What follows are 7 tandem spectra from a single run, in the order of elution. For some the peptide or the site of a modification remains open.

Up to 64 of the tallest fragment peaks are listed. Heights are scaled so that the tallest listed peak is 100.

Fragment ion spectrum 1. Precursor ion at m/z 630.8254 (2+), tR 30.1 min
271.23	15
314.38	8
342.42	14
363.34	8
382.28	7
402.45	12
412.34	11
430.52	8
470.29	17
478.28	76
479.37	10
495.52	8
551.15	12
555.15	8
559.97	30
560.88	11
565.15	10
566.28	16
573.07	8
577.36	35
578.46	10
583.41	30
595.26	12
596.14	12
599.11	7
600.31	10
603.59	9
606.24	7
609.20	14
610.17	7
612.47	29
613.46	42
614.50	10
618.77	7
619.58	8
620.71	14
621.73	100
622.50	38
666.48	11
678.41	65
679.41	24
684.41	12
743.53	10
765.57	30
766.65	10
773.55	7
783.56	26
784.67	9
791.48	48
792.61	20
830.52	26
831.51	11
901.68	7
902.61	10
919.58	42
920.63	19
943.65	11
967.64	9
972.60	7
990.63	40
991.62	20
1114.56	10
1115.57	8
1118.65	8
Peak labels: 363.34 -> y3 +SEK | 478.28 -> y4 +N(deam) | 577.36 -> y5 +V | 678.41 -> y6 +T | 791.48 -> y7 +L | 919.58 -> y8 +Q | 990.63 -> y9 +A | 1118.65 -> y11 +GA | 559.97 -> y11++ | 271.23 -> b4 | 470.29 -> b6 +AQ | 583.41 -> b7 +L | 684.41 -> b8 +T | 783.56 -> b9 +V | 1114.56 -> b12 +N(deam)SE | 773.55 -> y7-H2O | 901.68 -> y8-H2O | 972.60 -> y9-H2O | 566.28 -> b7-NH3 | 666.48 -> b8-H2O | 765.57 -> b9-H2O | 967.64 -> b11-H2O | 314.38 -> a5 | 621.73 -> precursor-H2O++ | 479.37 -> y4 isotope | 578.46 -> y5 isotope | 679.41 -> y6 isotope | 766.65 -> b9-H2O isotope | 784.67 -> b9 isotope | 792.61 -> y7 isotope | 920.63 -> y8 isotope | 991.62 -> y9 isotope | 1115.57 -> b12 isotope
Sequences that fit:
1) AAGAAQLTVN(deam)SEK 95%
Molecular formula: C52H89N15O21; Precursor mass error: +0.4 ppm; Matched intensity: 66%; Bond coverage: 9 of 12

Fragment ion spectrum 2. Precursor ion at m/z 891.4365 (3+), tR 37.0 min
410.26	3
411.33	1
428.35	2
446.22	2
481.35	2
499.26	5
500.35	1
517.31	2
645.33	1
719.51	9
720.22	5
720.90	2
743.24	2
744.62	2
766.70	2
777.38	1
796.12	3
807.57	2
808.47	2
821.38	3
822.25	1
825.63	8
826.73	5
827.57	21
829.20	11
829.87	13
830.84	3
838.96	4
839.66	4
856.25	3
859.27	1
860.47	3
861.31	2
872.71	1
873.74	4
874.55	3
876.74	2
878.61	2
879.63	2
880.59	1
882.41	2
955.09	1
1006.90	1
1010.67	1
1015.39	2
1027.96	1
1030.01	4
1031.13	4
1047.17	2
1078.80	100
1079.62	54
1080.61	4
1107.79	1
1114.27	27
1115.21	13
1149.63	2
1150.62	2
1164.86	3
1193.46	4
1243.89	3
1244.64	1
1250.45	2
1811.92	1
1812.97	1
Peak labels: 1030.01 -> y19++ | 1078.80 -> y20++ +P | 719.51 -> y20+++ | 1114.27 -> y21++ +A | 1149.63 -> y22++ +A | 1243.89 -> y24++ +TS | 829.20 -> b17++ | 1164.86 -> b23++ | 499.26 -> b6-H2O | 827.57 -> b25-H2O+++ | 500.35 -> b6-H2O isotope
Sequences that fit:
1) SVTSAAPPSPATTHQHSLEEPSN(deam)GIR 65%
2) SVTSAAPPSPATTHQ(deam)HSLEEPSNGIR 20%
3) none of these 15%

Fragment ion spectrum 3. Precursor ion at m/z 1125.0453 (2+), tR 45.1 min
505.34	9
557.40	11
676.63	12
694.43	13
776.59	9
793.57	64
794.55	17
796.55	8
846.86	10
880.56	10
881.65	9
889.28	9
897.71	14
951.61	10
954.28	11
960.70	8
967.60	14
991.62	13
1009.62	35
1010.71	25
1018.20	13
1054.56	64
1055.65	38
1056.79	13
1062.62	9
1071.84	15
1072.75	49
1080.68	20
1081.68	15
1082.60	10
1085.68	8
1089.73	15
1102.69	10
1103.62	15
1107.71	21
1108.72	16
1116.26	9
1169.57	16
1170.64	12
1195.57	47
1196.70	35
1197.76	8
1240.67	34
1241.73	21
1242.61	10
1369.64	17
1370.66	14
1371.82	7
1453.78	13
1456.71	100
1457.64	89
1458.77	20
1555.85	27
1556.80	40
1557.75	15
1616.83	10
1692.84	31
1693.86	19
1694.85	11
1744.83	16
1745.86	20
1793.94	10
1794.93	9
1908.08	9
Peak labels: 505.34 -> y4 | 796.55 -> y6 +YQ | 967.60 -> y8 +GN | 1054.56 -> y9 +S | 1169.57 -> y10 +D | 1240.67 -> y11 +A | 1369.64 -> y12 +E | 1456.71 -> y13 +S | 1555.85 -> y14 +V | 1692.84 -> y15 +H | 846.86 -> y15++ | 1793.94 -> y16 +T | 897.71 -> y16++ | 954.28 -> y17++ +I | 1018.20 -> y18++ +Q | 557.40 -> b5 | 694.43 -> b6 +H | 793.57 -> b7 +V | 880.56 -> b8 +S | 1009.62 -> b9 +E | 1080.68 -> b10 +A | 1195.57 -> b11 +D | 1453.78 -> b14 +SGN | 1616.83 -> b15 +Y | 1744.83 -> b16 +Q | 776.59 -> b7-NH3 | 991.62 -> b9-H2O | 1062.62 -> b10-H2O | 1116.26 -> precursor-H2O++ | 794.55 -> b7 isotope | 1010.71 -> b9 isotope | 1055.65 -> y9 isotope | 1081.68 -> b10 isotope | 1170.64 -> y10 isotope | 1196.70 -> b11 isotope | 1241.73 -> y11 isotope | 1370.66 -> y12 isotope | 1457.64 -> y13 isotope | 1693.86 -> y15 isotope | 1745.86 -> b16 isotope | 1794.93 -> y16 isotope
Sequences that fit:
1) TLQITHVSEADSGNYQC(pam)IAK 70%
2) none of these 30%

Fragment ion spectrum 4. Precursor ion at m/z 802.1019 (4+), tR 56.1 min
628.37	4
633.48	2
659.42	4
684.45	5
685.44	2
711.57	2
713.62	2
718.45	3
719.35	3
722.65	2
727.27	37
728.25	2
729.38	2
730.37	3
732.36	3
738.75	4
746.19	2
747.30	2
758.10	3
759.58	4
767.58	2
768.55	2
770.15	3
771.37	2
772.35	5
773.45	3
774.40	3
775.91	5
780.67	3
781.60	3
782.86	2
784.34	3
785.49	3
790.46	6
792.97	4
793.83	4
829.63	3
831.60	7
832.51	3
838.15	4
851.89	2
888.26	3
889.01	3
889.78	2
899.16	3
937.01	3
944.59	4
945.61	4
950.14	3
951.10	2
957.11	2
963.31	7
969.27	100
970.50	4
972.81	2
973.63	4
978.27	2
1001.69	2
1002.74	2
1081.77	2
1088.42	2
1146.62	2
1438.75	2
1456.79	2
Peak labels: 1456.79 -> y12 | 727.27 -> y6 or b7
Sequences that fit:
1) AEADDPQDMAC(cam)TPSGDSLETKEEHKMSPK with an M+1 precursor 45%
2) QSELESNYRRVWGSPGGEDTGDLDEFDF 5%
3) none of these 50%

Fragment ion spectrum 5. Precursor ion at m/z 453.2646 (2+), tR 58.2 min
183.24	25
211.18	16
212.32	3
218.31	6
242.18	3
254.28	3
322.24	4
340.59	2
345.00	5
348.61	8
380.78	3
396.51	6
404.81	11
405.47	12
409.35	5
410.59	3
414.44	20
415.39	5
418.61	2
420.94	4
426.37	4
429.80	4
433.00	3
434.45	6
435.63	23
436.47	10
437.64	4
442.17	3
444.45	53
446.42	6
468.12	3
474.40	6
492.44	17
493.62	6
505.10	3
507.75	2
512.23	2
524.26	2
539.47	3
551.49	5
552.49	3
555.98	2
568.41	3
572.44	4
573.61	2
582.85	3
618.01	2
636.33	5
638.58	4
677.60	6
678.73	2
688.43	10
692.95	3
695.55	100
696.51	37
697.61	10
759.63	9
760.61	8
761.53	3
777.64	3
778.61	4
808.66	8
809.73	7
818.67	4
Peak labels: 218.31 -> y2 +AK | 414.44 -> y4 +PV | 551.49 -> y5 +H | 638.58 -> y6 +S | 695.55 -> y7 +G | 808.66 -> y8 +L | 404.81 -> y8++ | 211.18 -> b2 +PL | 492.44 -> b5 +GSH | 688.43 -> b7 +PV | 759.63 -> b8 +A | 677.60 -> y7-H2O | 474.40 -> b5-H2O | 183.24 -> a2 | 444.45 -> precursor-H2O++ | 415.39 -> y4 isotope | 493.62 -> b5 isotope | 678.73 -> y7-H2O isotope | 696.51 -> y7 isotope
Sequences that fit:
1) PLGSHPVAK 99%
Molecular formula: C41H68N12O11; Precursor mass error: +1.8 ppm; Matched intensity: 62%; Bond coverage: 7 of 8

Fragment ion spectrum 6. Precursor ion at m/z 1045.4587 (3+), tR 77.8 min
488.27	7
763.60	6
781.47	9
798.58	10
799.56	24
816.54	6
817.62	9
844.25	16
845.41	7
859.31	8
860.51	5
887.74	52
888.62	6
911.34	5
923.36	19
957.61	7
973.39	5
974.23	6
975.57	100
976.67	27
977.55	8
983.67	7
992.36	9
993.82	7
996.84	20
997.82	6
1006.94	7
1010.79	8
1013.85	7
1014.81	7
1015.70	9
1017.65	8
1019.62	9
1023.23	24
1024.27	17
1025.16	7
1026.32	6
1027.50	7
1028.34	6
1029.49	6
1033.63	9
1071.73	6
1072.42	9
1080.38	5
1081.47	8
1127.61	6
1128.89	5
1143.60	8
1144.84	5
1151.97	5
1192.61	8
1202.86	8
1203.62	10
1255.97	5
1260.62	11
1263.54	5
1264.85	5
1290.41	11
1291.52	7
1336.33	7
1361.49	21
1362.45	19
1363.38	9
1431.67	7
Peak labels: 975.57 -> y9 | 1260.62 -> y12 +EGV | 887.74 -> y17++ | 923.36 -> y18++ +A | 996.84 -> y19++ +F | 844.25 -> b6 | 1072.42 -> b8 +ID | 1290.41 -> b10 +AF | 1361.49 -> b11 +A | 1023.23 -> y20-H2O++ | 859.31 -> b7-H3PO4 | 1192.61 -> b10-H3PO4 | 1263.54 -> b11-H3PO4 | 845.41 -> b6 isotope | 976.67 -> y9 isotope | 1291.52 -> b10 isotope | 1362.45 -> b11 isotope
Sequences that fit:
1) WNS(ph)NDFIDAFASPTEVEGVPDPTVM(ox)ATK 80%
2) none of these 20%

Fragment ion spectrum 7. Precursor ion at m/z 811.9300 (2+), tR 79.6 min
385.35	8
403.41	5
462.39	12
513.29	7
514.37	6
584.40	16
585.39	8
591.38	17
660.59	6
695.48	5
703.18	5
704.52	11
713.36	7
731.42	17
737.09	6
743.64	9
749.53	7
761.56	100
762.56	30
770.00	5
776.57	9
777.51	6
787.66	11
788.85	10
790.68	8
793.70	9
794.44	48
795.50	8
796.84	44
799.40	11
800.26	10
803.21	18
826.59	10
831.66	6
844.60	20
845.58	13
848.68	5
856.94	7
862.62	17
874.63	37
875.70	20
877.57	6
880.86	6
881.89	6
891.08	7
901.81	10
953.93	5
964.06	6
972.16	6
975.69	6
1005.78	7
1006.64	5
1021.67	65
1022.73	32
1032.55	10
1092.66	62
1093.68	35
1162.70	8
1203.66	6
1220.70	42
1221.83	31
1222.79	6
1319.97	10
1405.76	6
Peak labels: 462.39 -> y4 | 591.38 -> y5 +E | 704.52 -> y6 +L | 761.56 -> y7 +G | 874.63 -> y8 +L | 1021.67 -> y9 +F | 1092.66 -> y10 +A | 1220.70 -> y11 +Q | 1319.97 -> y12 +V | 660.59 -> y12++ | 403.41 -> b4 | 749.53 -> b7 +QAF | 862.62 -> b8 +L | 1032.55 -> b10 +GL | 1405.76 -> b13 +EML | 1203.66 -> y11-NH3 | 385.35 -> b4-H2O | 513.29 -> b5-H2O | 584.40 -> b6-H2O | 731.42 -> b7-H2O | 844.60 -> b8-H2O | 803.21 -> precursor-H2O++ | 762.56 -> y7 isotope | 845.58 -> b8-H2O isotope | 875.70 -> y8 isotope | 1022.73 -> y9 isotope | 1093.68 -> y10 isotope | 1221.83 -> y11 isotope
Sequences that fit:
1) TN(deam)SVQAFLGLEMLAK 95%
Molecular formula: C72H119N17O23S; Precursor mass error: +4.3 ppm; Matched intensity: 66%; Bond coverage: 10 of 14

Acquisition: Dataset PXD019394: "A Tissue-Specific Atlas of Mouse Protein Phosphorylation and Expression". Material from Mus musculus was analysed. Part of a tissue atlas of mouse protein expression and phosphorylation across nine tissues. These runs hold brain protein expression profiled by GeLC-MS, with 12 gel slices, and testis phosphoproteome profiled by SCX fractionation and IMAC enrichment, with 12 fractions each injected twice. Conditions of this sample: run type: fraction series; material: brain; extract: whole proteome, in-gel tryptic digest; fraction: 4. The proteins underwent trypsin digestion. Fragmentation: CID; instrument: LTQ Orbitrap. Fragment m/z values are accurate only to about 0.5.